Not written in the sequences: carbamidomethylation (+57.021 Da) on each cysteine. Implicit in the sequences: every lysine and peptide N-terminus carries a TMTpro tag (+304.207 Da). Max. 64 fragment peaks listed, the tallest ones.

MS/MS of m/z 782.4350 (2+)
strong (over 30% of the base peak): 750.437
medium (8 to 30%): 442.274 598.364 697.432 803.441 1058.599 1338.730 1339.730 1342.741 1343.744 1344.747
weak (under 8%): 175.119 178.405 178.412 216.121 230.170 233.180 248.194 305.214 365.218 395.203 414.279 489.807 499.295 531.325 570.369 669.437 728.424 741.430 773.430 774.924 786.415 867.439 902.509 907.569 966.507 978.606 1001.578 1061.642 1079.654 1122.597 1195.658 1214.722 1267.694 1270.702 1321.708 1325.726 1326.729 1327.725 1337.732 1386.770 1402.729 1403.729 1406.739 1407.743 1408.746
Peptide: HGVVPLATYM(+15.99)R
Confidence in the match: 99%
Modifications: oxidation on M10 | Molecular formula: C64[13C]7H115N17[15N]2O18S | Calculated mass: 1562.8564 Da | Bond coverage: 8 of 10 | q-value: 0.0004 | From protein: Large ribosomal subunit protein eL21 (RPL21, P46778) | Species: Homo sapiens | Neutral mass: 1562.855 Da | Order not fixed by the main ion series: P5-L6, Y9-M10
Explained peaks:
y_1: 175.119
tag ion: 305.214
a_1: 414.279
b_1: 442.274
b_7^2: 489.807
b_2: 499.295
b_8-H2O^2: 531.325
a_3: 570.369
b_3: 598.364
a_4: 669.437
b_4: 697.432
p-CH4SO^2: 750.437
p-H2O^2: 773.430
y_7-CH4SO: 803.441
y_7: 867.439
y_8-CH4SO: 902.509
b_6: 907.569
y_8: 966.507
b_7: 978.606
y_9-CH4SO: 1001.578
y_10-CH4SO: 1058.599
b_8-H2O: 1061.642
b_8: 1079.654
y_10: 1122.597

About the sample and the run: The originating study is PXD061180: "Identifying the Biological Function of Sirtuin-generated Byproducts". Sample species: Homo sapiens. Experimental condition: strain: HCT116; material: cell lysate; extract: soluble fraction after 48-58 °C heat gradient; multiplexed treatments: water control, O-acetyl-ADP-ribose, ADP-ribose, nicotinamide, NAD, AMP (1 mM each). Proteins were digested with trypsin. Fragmentation: HCD; instrument: Orbitrap Fusion Lumos.